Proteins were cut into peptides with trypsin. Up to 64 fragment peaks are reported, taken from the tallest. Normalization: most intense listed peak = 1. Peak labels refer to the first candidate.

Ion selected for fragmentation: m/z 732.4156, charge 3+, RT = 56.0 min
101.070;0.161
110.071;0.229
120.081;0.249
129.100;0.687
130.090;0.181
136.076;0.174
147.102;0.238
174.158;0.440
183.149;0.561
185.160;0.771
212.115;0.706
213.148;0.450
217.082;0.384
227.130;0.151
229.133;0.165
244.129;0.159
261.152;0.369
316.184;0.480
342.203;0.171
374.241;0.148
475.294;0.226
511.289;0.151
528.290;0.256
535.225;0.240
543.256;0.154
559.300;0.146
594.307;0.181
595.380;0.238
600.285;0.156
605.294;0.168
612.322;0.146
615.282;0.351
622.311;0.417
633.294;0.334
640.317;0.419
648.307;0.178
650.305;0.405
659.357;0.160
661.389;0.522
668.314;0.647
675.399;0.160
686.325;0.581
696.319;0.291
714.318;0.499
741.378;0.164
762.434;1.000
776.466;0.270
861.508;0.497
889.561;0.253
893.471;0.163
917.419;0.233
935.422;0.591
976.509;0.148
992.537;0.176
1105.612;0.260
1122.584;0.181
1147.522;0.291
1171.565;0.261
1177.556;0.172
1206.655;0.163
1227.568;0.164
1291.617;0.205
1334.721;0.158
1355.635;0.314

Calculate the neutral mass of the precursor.
M = (m/z − 1.00728) × 3 = 2194.225 Da.

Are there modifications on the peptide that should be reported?
No, none.

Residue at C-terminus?
Lysine (K)

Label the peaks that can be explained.
261.152 is y2 +NK, 374.241 is y3 +I, 475.294 is y4 +T, 675.399 is y6 +SI, 762.434 is y7 +S, 861.508 is y8 +V, 342.203 is b3 +IVE, 776.466 is b7, 889.561 is b8 +L, 1105.612 is b10 +TD, 1206.655 is b11 +T, 1334.721 is b12 +Q, 244.129 is y2-NH3, 594.307 is y11-H2O^2+, 659.357 is b12-NH3^2+, 101.070 is imm(Q), 110.071 is imm(H)

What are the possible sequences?
IVEILHALTDTQVSSITINK - 0.99

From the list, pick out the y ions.
y2, y3, y4, y6, y7 and y8.

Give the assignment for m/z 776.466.
At m/z 776.466 the ion is b7, which denotes the first 7 residues (IVEILHA), charge 1+.

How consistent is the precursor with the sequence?
With a calculated m/z of 732.4142, the error comes to +1.9 ppm.